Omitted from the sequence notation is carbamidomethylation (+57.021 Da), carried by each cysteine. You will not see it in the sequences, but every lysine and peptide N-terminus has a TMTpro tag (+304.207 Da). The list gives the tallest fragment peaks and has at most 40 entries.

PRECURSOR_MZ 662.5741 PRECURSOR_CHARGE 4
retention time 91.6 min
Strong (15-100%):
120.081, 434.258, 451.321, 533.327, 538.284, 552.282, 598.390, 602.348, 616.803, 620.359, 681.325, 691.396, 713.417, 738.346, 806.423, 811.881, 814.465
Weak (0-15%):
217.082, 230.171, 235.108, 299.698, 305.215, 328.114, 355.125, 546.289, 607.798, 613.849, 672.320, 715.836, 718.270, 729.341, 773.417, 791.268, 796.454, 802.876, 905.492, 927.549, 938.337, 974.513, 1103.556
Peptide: EVSADVS[Phospho]EEENFLTDFK
Estimated confidence: secure
Modified residues: phosphorylation on S7
Theoretical neutral mass: 2646.2599 Da
Precursor mass error: +2.8 ppm
Protein: Receptor-type tyrosine-protein phosphatase zeta (Ptprz1, B9EKR1)
Taxon: Mus musculus
Observed mass: 2646.267 Da
Stretches of unproven order: S7-F12
Ion assignments: 120.081 [immonium F] | 217.082 [internal-TD] | 299.698 [y2^2] | 305.215 [intact tag] | 434.258 [b1] | 451.321 [y1] | 533.327 [b2] | 598.390 [y2] | 602.348 [b3-H2O] | 620.359 [b3] | 691.396 [b4] | 713.417 [y3] | 796.454 [y4-H2O] | 806.423 [b5] | 814.465 [y4] | 905.492 [b6] | 927.549 [y5] | 974.513 [b7-H3PO4] | 1103.556 [b8-H3PO4]

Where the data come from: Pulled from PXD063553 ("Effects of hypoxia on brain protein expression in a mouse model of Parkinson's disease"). Organism: Mus musculus. The study tests whether chronic continuous hypoxia (11% oxygen) prevents neurodegeneration in a mouse Parkinson's disease model made by intrastriatal injection of alpha-synuclein preformed fibrils, with alpha-synuclein monomer as the control. Substantia nigra proteomes and phosphoproteomes from four groups (monomer or fibril injection, each under normoxia or hypoxia) were quantified by TMTpro multiplexing. The sample: strain: C57BL/6J; material: substantia nigra; extract: phosphopeptide enrichment (Fe-NTA); method: TMTpro multiplex, Orbitrap LC-MS/MS; mixed conditions: alpha-synuclein monomer or preformed fibril injection, normoxia (21% oxygen) or hypoxia (11% oxygen). Peptides were produced with trypsin as the protease. The technique used to fragment the peptides was HCD.